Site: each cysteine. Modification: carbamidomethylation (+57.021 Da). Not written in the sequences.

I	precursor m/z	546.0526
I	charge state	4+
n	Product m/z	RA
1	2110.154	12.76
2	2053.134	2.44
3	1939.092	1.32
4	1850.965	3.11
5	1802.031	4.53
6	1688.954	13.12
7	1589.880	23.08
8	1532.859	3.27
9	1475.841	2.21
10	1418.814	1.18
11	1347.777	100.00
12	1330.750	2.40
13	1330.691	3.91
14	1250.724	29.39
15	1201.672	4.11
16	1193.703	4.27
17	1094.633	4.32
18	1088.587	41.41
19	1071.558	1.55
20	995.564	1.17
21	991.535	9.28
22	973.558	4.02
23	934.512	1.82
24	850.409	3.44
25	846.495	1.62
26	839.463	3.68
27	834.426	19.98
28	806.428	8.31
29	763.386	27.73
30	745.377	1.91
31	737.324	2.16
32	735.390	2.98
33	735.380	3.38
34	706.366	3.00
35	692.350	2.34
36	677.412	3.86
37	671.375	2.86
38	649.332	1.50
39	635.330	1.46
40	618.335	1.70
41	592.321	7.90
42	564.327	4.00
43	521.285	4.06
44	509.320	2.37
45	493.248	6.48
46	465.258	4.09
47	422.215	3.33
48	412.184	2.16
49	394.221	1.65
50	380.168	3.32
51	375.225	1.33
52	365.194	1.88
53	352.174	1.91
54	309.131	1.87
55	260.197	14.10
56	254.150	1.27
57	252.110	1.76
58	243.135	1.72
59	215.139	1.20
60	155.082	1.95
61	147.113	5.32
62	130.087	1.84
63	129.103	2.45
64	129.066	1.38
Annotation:
129.066 → b2
129.103 → y1-H2O
130.087 → y1-NH3
147.113 → y1
155.082 → int(PG)
252.110 → int(GGH)
254.150 → int(PGV)
260.197 → y2
309.131 → int(GGGH)
352.174 → a5
365.194 → int(GGHL)
375.225 → y3
380.168 → b5
412.184 → int(PAQD)
465.258 → a6
493.248 → b6
509.320 → int(PGVVR)
564.327 → a7
592.321 → b7
671.375 → y6
706.366 → b9
735.390 → a10
745.377 → b10-H2O
763.386 → b10
806.428 → a11
834.426 → b11
839.463 → y8
995.564 → y9
1094.633 → y10
1193.703 → y11
1250.724 → y12
1330.750 → y13-NH3
1347.777 → y13
1418.814 → y14
1475.841 → y15
1532.859 → y16
1589.880 → y17
1688.954 → y18
1802.031 → y19
1939.092 → y20
2053.134 → y22
2110.154 → y23
Interpretation: AGGGHLVGGGAPGVVRPAPAQDIK - 99%
Precursor mass error: -0.1 ppm; Explained intensity: 77%; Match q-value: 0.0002; From protein: Kinesin-like protein (LOC113504608, A0A7E5WR31); Location: 931-954; Taxon: Trichoplusia ni; Residues whose order the peaks leave open: P17-A18, P19-Q21

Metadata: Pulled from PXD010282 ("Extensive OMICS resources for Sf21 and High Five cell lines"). Species listed for the study: Spodoptera frugiperda and Trichoplusia ni. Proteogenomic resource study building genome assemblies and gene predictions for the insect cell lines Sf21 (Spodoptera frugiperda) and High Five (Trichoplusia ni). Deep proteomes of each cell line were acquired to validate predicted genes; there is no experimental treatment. Sample conditions: strain: High Five; material: cells; extract: tryptic peptides, high pH reversed-phase prefractionated; method: MaxQuant Andromeda peak list, HCD FTMS. Digestion protease: trypsin. The software merged each recognised isotope cluster into one peak at charge 1.